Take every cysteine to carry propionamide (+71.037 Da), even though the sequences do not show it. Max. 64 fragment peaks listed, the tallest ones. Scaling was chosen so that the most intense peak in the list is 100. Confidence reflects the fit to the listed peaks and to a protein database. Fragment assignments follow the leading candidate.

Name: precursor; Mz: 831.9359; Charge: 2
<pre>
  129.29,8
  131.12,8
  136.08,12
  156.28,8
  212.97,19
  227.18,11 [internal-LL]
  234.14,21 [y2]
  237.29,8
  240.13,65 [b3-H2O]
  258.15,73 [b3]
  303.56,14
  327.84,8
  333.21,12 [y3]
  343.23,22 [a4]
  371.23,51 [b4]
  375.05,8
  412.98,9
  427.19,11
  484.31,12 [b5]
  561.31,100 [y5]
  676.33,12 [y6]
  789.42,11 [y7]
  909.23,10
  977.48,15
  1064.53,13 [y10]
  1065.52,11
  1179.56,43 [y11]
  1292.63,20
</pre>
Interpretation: GSLLIDSSTIDPMVSK
Chance of being right: 99%
PTMs: none; Monoisotopic mass: 1661.8546 Da; Explained intensity: 73%; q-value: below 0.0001; Protein: 3-hydroxyisobutyrate dehydrogenase, mitochondrial (HIBADH, Q2HJD7); Location: 126-141; Taxon: Bos taurus; Neutral mass: 1661.857 Da

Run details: The sample was taken from Bos taurus. Experimental condition: strain: German Holstein; material: kidney cortex and medulla; medium: total mixed ration, 15% crude protein. Enzymatic digestion was performed using trypsin. Instrument = Q Exactive HF.